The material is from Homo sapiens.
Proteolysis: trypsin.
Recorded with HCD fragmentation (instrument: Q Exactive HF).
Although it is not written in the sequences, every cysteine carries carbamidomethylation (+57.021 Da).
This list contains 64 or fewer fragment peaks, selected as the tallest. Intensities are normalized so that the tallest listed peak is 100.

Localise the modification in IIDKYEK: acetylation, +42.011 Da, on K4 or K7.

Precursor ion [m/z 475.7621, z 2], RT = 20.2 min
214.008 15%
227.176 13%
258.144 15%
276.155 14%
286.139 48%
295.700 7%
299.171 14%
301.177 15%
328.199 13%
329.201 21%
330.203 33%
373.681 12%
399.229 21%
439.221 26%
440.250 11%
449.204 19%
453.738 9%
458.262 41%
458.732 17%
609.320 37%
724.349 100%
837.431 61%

So it is K4: IIDK[Acetyl]YEK. ion(s): y2+ at 276.155 and y3+ at 439.221 | fits: K4 | does not fit: K7.

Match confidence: firm
Fragment assignments: 724.349 -> y5+ | 837.431 -> y6+ | 286.139 -> internal-DK[Acetyl] | 609.320 -> y4+ | 439.221 -> y3+ | 449.204 -> internal-DK[Acetyl]Y | 258.144 -> y2-H2O+ | 276.155 -> y2+ | 227.176 -> b2+